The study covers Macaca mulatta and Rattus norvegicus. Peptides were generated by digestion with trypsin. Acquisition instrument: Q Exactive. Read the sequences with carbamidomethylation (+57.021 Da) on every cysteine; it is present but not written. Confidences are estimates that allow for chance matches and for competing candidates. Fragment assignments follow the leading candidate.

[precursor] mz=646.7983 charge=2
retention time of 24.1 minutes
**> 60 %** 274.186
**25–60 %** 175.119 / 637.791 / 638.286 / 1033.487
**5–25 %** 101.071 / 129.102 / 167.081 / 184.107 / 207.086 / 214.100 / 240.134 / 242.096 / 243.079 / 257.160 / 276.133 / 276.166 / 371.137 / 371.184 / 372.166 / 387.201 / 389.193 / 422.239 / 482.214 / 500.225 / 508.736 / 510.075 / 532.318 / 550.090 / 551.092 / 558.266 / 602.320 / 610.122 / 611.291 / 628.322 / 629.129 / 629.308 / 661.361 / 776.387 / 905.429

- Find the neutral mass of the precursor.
  1291.582 Da; that is (m/z − 1.00728) times 2.

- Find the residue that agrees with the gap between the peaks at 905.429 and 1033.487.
  Spacing 128.058 -> glutamine (Q), residue mass 128.059.

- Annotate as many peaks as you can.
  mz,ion
175.119,y1 +R
276.166,y2 +T
532.318,y4 +QK
661.361,y5 +E
776.387,y6 +D
905.429,y7 +E
1033.487,y8 +Q
508.736,y8-NH3++
242.096,b2-H2O
243.079,b2-NH3
371.137,b3-NH3
101.071,a1
637.791,precursor-H2O++
638.286,precursor-NH3++
257.160,int(QK)

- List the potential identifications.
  {"QMQEDEQKTR": "99%"}

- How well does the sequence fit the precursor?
  The calculated m/z equals 646.7986; accordingly, the error equals -0.5 ppm.

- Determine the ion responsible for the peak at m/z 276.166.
  The signal at m/z 276.166 is annotated y2: the last 2 residues (TR), charge 1+.

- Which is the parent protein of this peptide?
  Paralemmin-1 (PALM, A0A1D5Q535, Macaca mulatta), residues 226 to 235 (not unique: other genes encoding it, 1).

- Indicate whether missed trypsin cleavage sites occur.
  The number of missed sites is 1: after K8.